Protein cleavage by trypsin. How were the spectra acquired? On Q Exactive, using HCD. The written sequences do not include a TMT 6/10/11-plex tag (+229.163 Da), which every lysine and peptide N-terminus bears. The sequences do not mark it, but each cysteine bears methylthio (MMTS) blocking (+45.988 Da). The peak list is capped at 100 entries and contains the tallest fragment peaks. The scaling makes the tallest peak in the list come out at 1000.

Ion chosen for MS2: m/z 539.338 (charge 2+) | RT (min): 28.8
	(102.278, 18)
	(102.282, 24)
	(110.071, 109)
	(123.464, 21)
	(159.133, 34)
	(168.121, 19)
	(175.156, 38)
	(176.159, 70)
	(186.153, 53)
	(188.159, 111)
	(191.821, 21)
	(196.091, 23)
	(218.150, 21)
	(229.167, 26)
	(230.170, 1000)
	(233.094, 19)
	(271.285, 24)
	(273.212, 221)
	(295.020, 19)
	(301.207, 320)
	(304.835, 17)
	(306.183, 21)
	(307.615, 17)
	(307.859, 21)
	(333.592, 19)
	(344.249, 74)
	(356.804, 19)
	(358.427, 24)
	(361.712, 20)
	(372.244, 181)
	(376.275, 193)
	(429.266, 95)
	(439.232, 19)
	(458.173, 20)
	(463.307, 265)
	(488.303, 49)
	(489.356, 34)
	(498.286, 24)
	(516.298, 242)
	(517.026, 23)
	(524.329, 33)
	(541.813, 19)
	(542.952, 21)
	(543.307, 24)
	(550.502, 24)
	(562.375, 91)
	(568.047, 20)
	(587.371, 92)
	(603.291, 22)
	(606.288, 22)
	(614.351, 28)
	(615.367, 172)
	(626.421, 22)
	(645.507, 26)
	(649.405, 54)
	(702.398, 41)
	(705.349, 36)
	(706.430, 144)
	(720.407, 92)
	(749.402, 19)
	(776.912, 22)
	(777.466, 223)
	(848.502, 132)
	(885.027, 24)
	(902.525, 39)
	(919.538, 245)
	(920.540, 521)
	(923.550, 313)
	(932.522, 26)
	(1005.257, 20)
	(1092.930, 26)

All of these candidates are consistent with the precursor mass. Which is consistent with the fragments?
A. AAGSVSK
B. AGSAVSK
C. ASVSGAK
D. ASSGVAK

Choice A (AAGSVSK). Count the b and y ions that match: 12 for A, 8 for B, 4 for C and 4 for D.

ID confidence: confident, 99%
Matched peaks: tag ion at 230.170, a1 at 273.212, b1 at 301.207, a2 at 344.249, b2 at 372.244, y1 at 376.275, b3 at 429.266, y2 at 463.307, a4 at 488.303, b4-18 at 498.286, b4 at 516.298, y3 at 562.375, a5 at 587.371, b5 at 615.367, y4 at 649.405, b6 at 702.398, y5 at 706.430, y6 at 777.466